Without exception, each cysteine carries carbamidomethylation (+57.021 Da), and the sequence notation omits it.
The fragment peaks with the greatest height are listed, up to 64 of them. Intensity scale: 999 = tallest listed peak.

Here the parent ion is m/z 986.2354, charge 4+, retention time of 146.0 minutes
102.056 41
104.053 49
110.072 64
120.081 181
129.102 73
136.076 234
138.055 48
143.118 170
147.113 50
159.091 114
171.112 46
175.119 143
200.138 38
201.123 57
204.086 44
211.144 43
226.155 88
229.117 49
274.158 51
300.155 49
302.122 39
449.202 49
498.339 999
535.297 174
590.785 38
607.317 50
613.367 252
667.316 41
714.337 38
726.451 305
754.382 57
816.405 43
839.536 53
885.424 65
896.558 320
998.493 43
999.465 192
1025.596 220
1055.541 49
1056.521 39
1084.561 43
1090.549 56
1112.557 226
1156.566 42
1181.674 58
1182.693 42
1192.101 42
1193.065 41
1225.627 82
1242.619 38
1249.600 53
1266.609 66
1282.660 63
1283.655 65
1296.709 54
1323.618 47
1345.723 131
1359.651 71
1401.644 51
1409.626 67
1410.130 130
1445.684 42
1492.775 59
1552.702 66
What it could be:
1. GLEVAHFMNILGYDAMALGNHEFDN[+0.9840]GVEGLIDPLLR, probability 95%
PTMs: deamidation on N25 | Formula: C176H269N45O54S2 | Precursor error: -0.1 ppm | Backbone bonds with an ion: 22 of 35 | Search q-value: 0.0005 | Order taken from the database: G1-L2, V4-H6, Y13-A15, A17-L18, G19-D24, P33-L35
Marked peaks:
102.056 41 E immonium
104.053 49 M immonium
110.072 64 H immonium
120.081 181 F immonium
129.102 73 unknown
136.076 234 Y immonium
138.055 48 unknown
143.118 170 a(2)+
147.113 50 unknown
159.091 114 unknown
171.112 46 b(2)+
175.119 143 y(1)+
200.138 38 unknown
201.123 57 internal EV-CO
204.086 44 unknown
211.144 43 internal PL
226.155 88 unknown
229.117 49 internal EV
274.158 51 unknown
300.155 49 b(3)+
302.122 39 unknown
449.202 49 internal LGYD
498.339 999 y(4)+
535.297 174 unknown
590.785 38 unknown
607.317 50 b(6)+
613.367 252 y(5)+
667.316 41 unknown
714.337 38 unknown
726.451 305 y(6)+
754.382 57 b(7)+
816.405 43 b(15)++
839.536 53 y(7)+
885.424 65 b(8)+
896.558 320 y(8)+
998.493 43 y(18)++
999.465 192 b(9)+
1025.596 220 y(9)+
1055.541 49 unknown
1056.521 39 unknown
1084.561 43 a(10)+
1090.549 56 y(20)++
1112.557 226 b(10)+
1156.566 42 unknown
1181.674 58 y(11)+
1182.693 42 unknown
1192.101 42 unknown
1193.065 41 unknown
1225.627 82 b(11)+
1242.619 38 unknown
1249.600 53 unknown
1266.609 66 unknown
1282.660 63 b(12)+
1283.655 65 b(12)+ M+1
1296.709 54 y(12)+
1323.618 47 b(24)++
1345.723 131 unknown
1359.651 71 unknown
1401.644 51 unknown
1409.626 67 b(26)++
1410.130 130 b(26)++ M+1
1445.684 42 unknown
1492.775 59 unknown
1552.702 66 unknown

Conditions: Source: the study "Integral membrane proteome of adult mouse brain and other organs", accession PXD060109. This one is from Mus musculus. The sample: genotype: wild type; material: lung; extract: integral membrane fraction (carbonate-extracted); time: adult. Digestion enzyme: trypsin.